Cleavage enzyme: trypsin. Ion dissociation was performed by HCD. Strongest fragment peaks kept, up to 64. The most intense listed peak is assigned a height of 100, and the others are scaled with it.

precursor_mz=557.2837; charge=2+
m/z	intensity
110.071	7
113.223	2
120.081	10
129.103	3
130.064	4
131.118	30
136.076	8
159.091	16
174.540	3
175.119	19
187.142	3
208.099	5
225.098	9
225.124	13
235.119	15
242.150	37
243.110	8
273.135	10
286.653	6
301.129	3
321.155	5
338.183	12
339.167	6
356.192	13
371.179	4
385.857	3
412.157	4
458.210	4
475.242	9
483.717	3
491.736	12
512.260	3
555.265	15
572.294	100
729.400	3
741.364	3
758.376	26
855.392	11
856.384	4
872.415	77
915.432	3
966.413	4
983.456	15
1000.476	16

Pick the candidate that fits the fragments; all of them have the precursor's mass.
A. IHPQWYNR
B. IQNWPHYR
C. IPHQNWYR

B. Matching the b and y ions to the spectrum gives 2 for A, 10 for B and 3 for C.

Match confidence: 99%
Peak annotations:
175.119	y1
338.183	y2
475.242	y3
572.294	y4
286.653	y4 2+
758.376	y5
872.415	y6
1000.476	y7
242.150	b2
356.192	b3
321.155	y2-NH3
458.210	y3-NH3
555.265	y4-NH3
371.179	y5-NH3 2+
855.392	y6-NH3
983.456	y7-NH3
225.124	b2-NH3
339.167	b3-NH3
235.119	internal PH
243.110	internal QN
273.135	internal NW-CO
301.129	internal NW
110.071	immonium H
136.076	immonium Y
159.091	immonium W